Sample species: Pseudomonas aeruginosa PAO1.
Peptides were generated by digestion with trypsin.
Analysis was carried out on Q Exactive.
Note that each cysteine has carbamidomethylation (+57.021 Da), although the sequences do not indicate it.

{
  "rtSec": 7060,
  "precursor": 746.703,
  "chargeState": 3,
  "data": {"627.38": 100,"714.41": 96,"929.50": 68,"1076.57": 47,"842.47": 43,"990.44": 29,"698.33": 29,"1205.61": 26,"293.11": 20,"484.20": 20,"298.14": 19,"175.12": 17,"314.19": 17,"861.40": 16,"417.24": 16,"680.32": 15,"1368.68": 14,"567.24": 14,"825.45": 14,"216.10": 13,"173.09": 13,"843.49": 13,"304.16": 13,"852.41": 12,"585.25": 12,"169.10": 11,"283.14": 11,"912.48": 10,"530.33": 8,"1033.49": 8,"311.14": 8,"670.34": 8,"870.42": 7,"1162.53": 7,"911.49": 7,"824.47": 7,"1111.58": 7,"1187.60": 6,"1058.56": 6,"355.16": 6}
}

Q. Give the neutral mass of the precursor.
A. The value is 2237.087 Da, the product of (m/z − 1.00728) and 3.

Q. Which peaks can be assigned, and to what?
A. {"y1": 175.12, "y2": 304.16, "y3": 417.24, "y4": 530.33, "y5": 627.38, "y5 2+": 314.19, "y6": 714.41, "y7": 842.47, "y8": 929.50, "y9": 1076.57, "y10": 1205.61, "y11": 1368.68, "b2": 173.09, "b9": 870.42, "b10": 1033.49, "b11": 1162.53, "y7-H2O": 824.47, "y7-NH3": 825.45, "y8-H2O": 911.49, "y8-NH3": 912.48, "y9-H2O": 1058.56, "y10-H2O": 1187.60, "b9-H2O": 852.41, "internal PA": 169.10, "internal SQ": 216.10, "internal YE": 293.11, "internal PAE": 298.14, "internal PAEG": 355.16, "internal PAEGE": 484.20, "internal PAEGET": 585.25}

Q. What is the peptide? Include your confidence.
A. ATPAEGETLYEFSQSPLLER
Confidence: 0.99

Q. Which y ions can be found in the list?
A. y1, y2, y3, y4, y5, y6, y7, y8, y9, y10 and y11.

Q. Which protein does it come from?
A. L-2,4-diaminobutyrate:2-ketoglutarate 4-aminotransferase, PvdH (pvdH, Q9I168), residues 15 to 34.

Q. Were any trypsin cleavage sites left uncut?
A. The peptide contains none.

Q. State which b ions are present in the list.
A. b2, b9, b10 and b11.